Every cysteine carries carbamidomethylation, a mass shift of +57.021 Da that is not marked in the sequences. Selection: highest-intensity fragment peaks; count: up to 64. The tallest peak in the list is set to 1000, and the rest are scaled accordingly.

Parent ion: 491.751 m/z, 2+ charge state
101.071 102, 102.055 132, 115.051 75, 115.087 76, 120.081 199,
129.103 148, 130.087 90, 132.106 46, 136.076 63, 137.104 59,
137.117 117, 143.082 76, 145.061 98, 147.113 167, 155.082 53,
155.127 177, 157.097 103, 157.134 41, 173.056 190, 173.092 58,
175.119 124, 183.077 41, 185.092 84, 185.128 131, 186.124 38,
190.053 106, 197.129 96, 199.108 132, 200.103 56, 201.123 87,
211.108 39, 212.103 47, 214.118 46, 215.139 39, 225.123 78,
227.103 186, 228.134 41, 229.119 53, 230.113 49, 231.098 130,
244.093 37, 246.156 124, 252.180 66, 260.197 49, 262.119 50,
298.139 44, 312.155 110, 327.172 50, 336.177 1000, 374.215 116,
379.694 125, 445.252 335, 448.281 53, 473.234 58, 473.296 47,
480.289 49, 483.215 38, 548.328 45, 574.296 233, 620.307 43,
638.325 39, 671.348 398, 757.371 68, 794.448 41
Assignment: (pyro)-QLSPEAQAR [high]
Molecular formula: C41H67N13O15
Theoretical neutral mass: 981.4880 Da
Backbone bonds with an ion: 7 of 8
Source protein: PHD finger protein 14 (PHF14, O94880)
Residues: 528-536
Taxon: Homo sapiens
Residues the ladder does not order: Q1-L2
Peak identities: {"101.071": "imm Q", "102.055": "imm E", "157.097": "int SP-CO", "175.119": "y1", "185.092": "int SP", "197.129": "a2", "199.108": "int PE-CO", "200.103": "int AQ", "201.123": "int LS", "225.123": "b2", "227.103": "int PE", "246.156": "y2", "298.139": "int PEA", "312.155": "b3", "327.172": "y6-H2O^2+", "336.177": "y6^2+", "374.215": "y3", "379.694": "y7^2+", "445.252": "y4", "574.296": "y5", "671.348": "y6"}

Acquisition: organism=Homo sapiens. Experimental condition: material: cells; strain: 143B.TK- and its rho0 derivative (mixed); method: SILAC labelling, Q Exactive; silac mix: rho0 cells versus parental 143B.TK- cells. Proteolysis: trypsin. MS2 fragmentation method: HCD.